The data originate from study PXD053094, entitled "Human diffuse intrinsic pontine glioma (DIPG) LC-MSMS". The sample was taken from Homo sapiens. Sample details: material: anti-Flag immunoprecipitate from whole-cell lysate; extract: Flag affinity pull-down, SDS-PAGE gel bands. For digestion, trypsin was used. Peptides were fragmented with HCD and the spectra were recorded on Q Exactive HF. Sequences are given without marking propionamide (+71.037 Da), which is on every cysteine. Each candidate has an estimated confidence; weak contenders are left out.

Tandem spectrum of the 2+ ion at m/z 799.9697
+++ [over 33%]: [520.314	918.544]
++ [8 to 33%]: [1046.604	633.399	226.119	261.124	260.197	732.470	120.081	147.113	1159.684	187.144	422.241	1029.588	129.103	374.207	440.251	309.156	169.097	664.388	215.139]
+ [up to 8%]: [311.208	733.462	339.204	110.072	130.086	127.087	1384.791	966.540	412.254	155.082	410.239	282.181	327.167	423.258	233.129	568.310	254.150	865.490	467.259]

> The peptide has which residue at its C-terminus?
K = lysine.

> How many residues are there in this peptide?
Length: 14 residues.

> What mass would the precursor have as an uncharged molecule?
The neutral mass is 1597.925 Da, from (m/z − 1.00728) × 2.

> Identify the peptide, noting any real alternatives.
LTGPALQWVIPYIK - confident, 99%

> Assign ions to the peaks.
127.087 = internal-GP-28 | 129.103 = y1-18 | 130.086 = y1-17 | 147.113 = y1 | 155.082 = internal-GP | 169.097 = internal-PA | 187.144 = a2 | 215.139 = b2 | 226.119 = internal-GPA | 233.129 = internal-PY-28 | 254.150 = b3-18 | 260.197 = y2 | 261.124 = internal-PY | 282.181 = internal-PAL | 327.167 = internal-TGPA | 339.204 = internal-GPAL | 374.207 = internal-IPY | 410.239 = internal-PALQ | 412.254 = a5 | 422.241 = b5-18 | 423.258 = y3 | 440.251 = b5 | 520.314 = y4 | 633.399 = y5 | 664.388 = y11^2 | 732.470 = y6 | 918.544 = y7 | 966.540 = b9 | 1046.604 = y8 | 1159.684 = y9 | 1384.791 = y12

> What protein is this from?
Retrotransposon Gag-like protein 8B (RTL8B, Q17RB0), residues 72 to 85; it is shared, with other genes numbering 1.

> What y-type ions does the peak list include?
y1, y2, y3, y4, y5, y6, y7, y8, y9, y11 and y12.